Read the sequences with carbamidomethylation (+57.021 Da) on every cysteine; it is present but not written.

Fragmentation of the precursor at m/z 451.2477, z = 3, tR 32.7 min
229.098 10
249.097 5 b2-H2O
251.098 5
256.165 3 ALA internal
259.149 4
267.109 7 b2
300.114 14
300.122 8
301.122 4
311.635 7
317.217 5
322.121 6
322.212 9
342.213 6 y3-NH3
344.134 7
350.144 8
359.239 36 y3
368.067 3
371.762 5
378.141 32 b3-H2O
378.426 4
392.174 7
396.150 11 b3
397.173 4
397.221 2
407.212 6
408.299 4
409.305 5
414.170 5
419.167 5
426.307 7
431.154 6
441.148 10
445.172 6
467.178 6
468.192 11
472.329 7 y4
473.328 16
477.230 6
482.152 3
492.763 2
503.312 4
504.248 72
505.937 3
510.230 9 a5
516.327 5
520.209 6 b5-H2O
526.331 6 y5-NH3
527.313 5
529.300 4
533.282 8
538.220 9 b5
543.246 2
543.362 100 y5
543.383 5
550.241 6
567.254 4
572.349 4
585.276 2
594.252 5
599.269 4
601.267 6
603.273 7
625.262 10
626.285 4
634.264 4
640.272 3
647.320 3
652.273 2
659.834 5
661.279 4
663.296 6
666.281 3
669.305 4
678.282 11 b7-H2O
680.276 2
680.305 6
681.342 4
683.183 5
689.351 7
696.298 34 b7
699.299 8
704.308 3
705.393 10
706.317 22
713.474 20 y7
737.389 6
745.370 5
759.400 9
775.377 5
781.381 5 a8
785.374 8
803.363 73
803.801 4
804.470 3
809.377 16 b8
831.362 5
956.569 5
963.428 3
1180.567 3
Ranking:
1. EHEAATGLALAIR, near certain, 99%
Mods: none
Elemental formula: C58H98N18O19
Theoretical neutral mass: 1350.7256 Da
Precursor error: -3.2 ppm
Explained intensity: 35%
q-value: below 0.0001
Source protein: Phosphoenolpyruvate carboxylase (ppc, Q9A871)
Protein's organism: Caulobacter vibrioides
Residues whose order the peaks leave open: E1-H2, A11-R13

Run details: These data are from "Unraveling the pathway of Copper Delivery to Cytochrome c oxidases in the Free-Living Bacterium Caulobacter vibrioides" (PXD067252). The sample material stems from Caulobacter vibrioides NA1000. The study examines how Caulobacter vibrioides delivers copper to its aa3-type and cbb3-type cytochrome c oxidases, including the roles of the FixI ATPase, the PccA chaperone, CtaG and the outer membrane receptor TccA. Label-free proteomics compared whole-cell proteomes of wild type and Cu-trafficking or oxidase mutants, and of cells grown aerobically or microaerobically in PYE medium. The sample: strain: NA1000; material: whole cells. Protein digestion was performed with trypsin. MS instrument: timsTOF Pro.